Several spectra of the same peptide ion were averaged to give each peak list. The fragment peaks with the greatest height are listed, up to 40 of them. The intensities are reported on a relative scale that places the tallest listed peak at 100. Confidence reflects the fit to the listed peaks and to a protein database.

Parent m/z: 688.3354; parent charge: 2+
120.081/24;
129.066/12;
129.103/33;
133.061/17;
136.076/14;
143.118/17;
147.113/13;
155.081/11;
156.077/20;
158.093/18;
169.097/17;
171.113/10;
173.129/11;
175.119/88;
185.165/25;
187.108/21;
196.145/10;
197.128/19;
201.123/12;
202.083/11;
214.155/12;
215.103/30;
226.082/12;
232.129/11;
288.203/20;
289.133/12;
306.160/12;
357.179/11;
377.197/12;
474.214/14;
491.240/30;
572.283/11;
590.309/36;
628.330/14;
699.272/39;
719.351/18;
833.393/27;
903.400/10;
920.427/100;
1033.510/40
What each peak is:
y1: 175.119
y2: 306.160
y3: 377.197
y4: 491.240
y5: 590.309
y6: 719.351
y7: 833.393
y8: 920.427
y9: 1033.510
b2: 215.103
y1-NH3: 158.093
y2-NH3: 289.133
y4-NH3: 474.214
y8-NH3: 903.400
y10-H2O²⁺: 572.283
a2: 187.108
int. LS-CO: 173.129
int. LS: 201.123
int. SN: 202.083
int. DQL: 357.179
First choice: VDQLSND[Methyl]VNAMR
Reliability: high
Modified residues: methylation on D7
Elemental formula: C55H94N18O21S
Calculated monoisotopic mass: 1374.6562 Da
Backbone bonds with an ion: 10 of 11
From protein: Major outer membrane lipoprotein Lpp (lpp, P69776)
Order not shown by the fragments: V1-D2

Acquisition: In terms of species, the sample is from Escherichia coli. The peptide ions were fragmented by HCD.